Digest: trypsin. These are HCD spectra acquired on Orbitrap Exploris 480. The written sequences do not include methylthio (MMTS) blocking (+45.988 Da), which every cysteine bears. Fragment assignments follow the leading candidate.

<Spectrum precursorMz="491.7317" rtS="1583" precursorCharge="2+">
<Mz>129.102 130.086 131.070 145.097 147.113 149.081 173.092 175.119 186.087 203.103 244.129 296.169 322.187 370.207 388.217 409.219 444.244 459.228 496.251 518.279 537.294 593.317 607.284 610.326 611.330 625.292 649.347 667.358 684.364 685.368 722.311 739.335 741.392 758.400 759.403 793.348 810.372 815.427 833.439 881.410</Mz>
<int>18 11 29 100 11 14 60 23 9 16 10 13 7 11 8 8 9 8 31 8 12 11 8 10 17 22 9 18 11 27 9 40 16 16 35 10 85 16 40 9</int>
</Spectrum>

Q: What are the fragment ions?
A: y1 at 175.12, y2 at 322.19, y3 at 409.22, y4 at 496.25, y5 at 625.29, y6 at 739.34, y7 at 810.37, y8 at 881.41, b2 at 173.09, b3 at 244.13, y5-H2O at 607.28, y6-NH3 at 722.31, y7-NH3 at 793.35, a2 at 145.10, internal AN at 186.09

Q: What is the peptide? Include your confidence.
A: TAANESSFR
Match probability: 0.99